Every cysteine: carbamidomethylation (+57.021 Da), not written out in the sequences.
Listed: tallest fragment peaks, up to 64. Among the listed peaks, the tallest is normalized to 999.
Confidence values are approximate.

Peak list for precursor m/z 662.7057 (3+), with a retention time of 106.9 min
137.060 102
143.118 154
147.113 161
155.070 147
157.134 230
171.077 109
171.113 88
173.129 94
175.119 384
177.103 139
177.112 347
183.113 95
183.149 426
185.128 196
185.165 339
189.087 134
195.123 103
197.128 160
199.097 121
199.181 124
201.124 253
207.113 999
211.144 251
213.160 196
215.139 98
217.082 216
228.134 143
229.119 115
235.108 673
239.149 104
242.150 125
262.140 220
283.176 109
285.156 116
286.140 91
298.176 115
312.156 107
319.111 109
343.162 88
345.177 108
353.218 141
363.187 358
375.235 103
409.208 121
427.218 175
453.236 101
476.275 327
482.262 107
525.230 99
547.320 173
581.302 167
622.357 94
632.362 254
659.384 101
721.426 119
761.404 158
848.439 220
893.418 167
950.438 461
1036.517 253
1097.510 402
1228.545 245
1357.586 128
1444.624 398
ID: VLNGLGIALVSTSEGVITDK
Assignment confidence: 90%
Elemental formula: C87H152N22O30
Calculated mass: 1985.1045 Da
Precursor mass error: -4.6 ppm
Explained intensity: 25%
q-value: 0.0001
Source protein: Small ribosomal subunit protein uS8 (rpsH, P66629)
Precursor neutral mass: 1985.095 Da
Residues whose order the peaks leave open: V1-L2, N3-V10, S11-T12, G15-V16
Ion assignments: {"y1": 147.113, "a2": 185.165, "b2": 213.160, "int(GLG)": 228.134, "int(GIA)": 242.150, "y2": 262.140, "int(LNG)": 285.156, "int(EGV)": 286.140, "y3-H2O": 345.177, "y3": 363.187, "y4": 476.275, "y6": 632.362, "b8-NH3": 721.426, "y7": 761.404, "y8": 848.439, "y10": 1036.517}

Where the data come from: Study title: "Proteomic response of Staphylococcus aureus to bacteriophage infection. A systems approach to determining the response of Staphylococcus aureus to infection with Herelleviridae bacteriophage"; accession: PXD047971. Origin (species): Staphylococcus aureus. Sample details: strain: SA191REV (sequence type 239); material: cells; medium: LB. For digestion, trypsin was used. The instrument used was Q Exactive HF.